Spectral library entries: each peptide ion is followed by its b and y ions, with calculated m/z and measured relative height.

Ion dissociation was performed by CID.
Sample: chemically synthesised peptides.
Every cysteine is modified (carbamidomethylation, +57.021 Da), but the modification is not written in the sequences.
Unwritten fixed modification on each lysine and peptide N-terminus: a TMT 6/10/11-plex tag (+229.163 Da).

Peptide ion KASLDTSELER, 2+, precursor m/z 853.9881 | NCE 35
-----
417.246 120 [y3]
487.308 90 [b5^2+]
537.832 30 [b6^2+]
546.288 10 [y4]
581.348 30 [b7^2+]
587.428 140 [b1]
633.320 40 [y5]
645.869 150 [b8^2+]
658.465 50 [b2]
702.411 100 [b9^2+]
734.368 1000 [y6]
745.497 100 [b3]
766.932 190 [b10^2+]
858.581 20 [b4]
962.479 20 [y8]
973.608 1000 [b5]
1049.511 70 [y9]
1074.656 30 [b6]
1120.548 220 [y10]
1161.688 30 [b7]
1290.731 190 [b8]
1403.815 30 [b9]
1532.857 270 [b10]
-----

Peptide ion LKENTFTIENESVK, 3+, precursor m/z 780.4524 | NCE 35
-----
343.254 20 [b1]
350.760 10 [b2^2+]
376.276 360 [y1]
415.281 90 [b3^2+]
472.302 70 [b4^2+]
475.344 180 [y2]
522.826 190 [b5^2+]
524.298 20 [y7^2+]
562.376 510 [y3]
574.822 40 [y8^2+]
596.361 350 [b6^2+]
646.884 510 [b7^2+]
691.419 200 [y4]
700.512 20 [b2]
703.426 480 [b8^2+]
767.948 1000 [b9^2+]
805.462 380 [y5]
824.969 430 [b10^2+]
829.555 10 [b3]
889.490 720 [b11^2+]
933.006 310 [b12^2+]
934.504 450 [y6]
943.598 30 [b4]
982.541 160 [b13^2+]
999.051 60 [y13^2+]
1044.645 30 [b5]
1047.588 180 [y7]
1148.636 130 [y8]
1191.714 60 [b6]
1292.761 40 [b7]
1295.704 40 [y9]
1405.846 30 [b8]
1510.795 20 [y11]
1534.888 20 [b9]
-----

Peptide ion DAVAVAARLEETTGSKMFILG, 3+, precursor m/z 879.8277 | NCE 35
-----
345.197 345 [b1]
416.234 172 [b2]
492.295 172 [b8^2+]
512.807 34 [y7^2+]
515.303 379 [b3]
541.318 34 [y8^2+]
548.837 34 [b9^2+]
586.340 276 [b4]
613.359 414 [b10^2+]
677.880 414 [b11^2+]
685.408 414 [b5]
706.886 138 [y11^2+]
728.404 172 [b12^2+]
756.445 310 [b6]
771.408 138 [y12^2+]
807.438 1000 [b14^2+]
827.482 345 [b7]
850.954 758 [b15^2+]
906.000 69 [y14^2+]
937.574 103 [y6]
941.519 103 [y15^2+]
977.037 103 [y16^2+]
983.584 69 [b8]
1024.606 103 [y7]
1026.572 172 [y17^2+]
1029.583 69 [b16^2+]
1062.090 552 [y18^2+]
1081.628 172 [y8]
1095.104 138 [b17^2+]
1096.668 69 [b9]
1111.624 345 [y19^2+]
1147.143 586 [y20^2+]
1168.638 103 [b18^2+]
1182.675 172 [y9]
1225.710 207 [b10]
1283.723 241 [y10]
1354.753 69 [b11]
1412.766 172 [y11]
-----